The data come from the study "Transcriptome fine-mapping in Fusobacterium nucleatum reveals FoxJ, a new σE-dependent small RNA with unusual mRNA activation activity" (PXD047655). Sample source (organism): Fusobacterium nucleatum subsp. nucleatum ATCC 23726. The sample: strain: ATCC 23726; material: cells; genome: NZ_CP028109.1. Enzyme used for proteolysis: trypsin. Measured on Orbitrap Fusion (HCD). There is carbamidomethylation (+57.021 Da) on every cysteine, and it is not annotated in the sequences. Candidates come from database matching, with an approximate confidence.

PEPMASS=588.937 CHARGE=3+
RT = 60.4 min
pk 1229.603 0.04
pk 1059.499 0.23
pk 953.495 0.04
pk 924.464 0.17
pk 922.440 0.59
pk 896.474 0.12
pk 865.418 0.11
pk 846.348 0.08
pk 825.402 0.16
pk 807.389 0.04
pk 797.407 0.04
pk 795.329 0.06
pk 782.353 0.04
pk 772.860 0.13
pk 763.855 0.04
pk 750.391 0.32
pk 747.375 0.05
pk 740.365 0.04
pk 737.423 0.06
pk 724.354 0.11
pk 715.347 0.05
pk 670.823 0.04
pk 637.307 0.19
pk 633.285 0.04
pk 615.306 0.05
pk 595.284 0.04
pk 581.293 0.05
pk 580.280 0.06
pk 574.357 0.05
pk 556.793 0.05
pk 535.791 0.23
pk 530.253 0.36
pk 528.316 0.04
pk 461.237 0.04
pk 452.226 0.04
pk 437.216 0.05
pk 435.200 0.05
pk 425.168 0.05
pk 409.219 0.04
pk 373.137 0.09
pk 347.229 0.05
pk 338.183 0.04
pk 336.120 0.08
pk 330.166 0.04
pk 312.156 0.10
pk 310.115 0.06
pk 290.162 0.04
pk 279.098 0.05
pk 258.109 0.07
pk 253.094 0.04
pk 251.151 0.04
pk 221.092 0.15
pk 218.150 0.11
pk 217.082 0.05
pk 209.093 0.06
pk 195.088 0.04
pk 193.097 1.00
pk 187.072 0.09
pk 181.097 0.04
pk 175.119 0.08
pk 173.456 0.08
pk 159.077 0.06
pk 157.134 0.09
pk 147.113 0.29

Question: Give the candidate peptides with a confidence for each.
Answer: GYDAEGLHGDIGQNYR
Probability: 0.99
Alternatives: n/a

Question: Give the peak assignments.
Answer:
- a2, 193.10
- y8, 922.44
- y9(2+), 530.25
- y6, 750.39
- y9, 1059.50
- y5, 637.31
- b2, 221.09
- y14(2+), 772.86
- y7, 865.42
- DA internal, 187.07
- DAEG internal, 373.14
- b3, 336.12
- y1, 175.12
- AEG internal, 258.11
- HGD internal, 310.12
- y4, 580.28
- DA-CO internal, 159.08
- y11(2+), 615.31
- EGLH internal, 437.22
- y3-NH3, 435.20
- y13(2+), 715.35
- YD internal, 279.10
- y12-H2O(2+), 670.82
- y3, 452.23
- y14-H2O(2+), 763.86
- LH internal, 251.15
- y11, 1229.60
- y2, 338.18
- HG internal, 195.09

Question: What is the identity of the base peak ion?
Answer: m/z 193.097, ion a2, the first 2 residues (GY), charge 1+, minus CO.

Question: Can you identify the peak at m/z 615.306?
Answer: m/z 615.306 is assigned as y11(2+), that is, the last 11 residues (GLHGDIGQNYR), charge 2+.

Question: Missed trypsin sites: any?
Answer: None present.

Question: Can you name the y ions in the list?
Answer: y1, y2, y3, y4, y5, y6, y7, y8, y9, y11, y13 and y14.